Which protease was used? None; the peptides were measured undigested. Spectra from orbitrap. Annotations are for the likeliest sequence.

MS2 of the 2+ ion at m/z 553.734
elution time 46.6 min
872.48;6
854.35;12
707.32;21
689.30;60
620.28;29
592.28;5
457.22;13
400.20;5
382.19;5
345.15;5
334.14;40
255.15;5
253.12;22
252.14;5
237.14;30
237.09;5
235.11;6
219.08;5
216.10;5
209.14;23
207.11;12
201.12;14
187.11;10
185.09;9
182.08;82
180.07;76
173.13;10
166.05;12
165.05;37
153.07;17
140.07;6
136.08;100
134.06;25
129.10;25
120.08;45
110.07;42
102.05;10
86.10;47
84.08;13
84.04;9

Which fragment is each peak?
immonium H (110.07) | immonium Y (136.08) | y1 (182.08) | a2 (209.14) | y2-H2O (235.11) | b2 (237.14) | y2 (253.12) | b6-H2O²⁺ (345.15) | b3-H2O (382.19) | b3 (400.20) | b4 (457.22) | b5 (620.28) | b6-H2O (689.30) | b6 (707.32) | b7 (854.35)

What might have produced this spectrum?
* HVYGYSM[Oxidation]AY [99%]

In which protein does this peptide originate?
14 kDa phosphohistidine phosphatase (PHPT1, Q9NRX4), residues 89 to 97.

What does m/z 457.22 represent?
The annotation at m/z 457.22 is b4, which stands for the first 4 residues (HVYG), charge 1+.

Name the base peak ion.
That peak, m/z 136.08, is immonium Y: the immonium ion of tyrosine.

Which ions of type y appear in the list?
y1 and y2.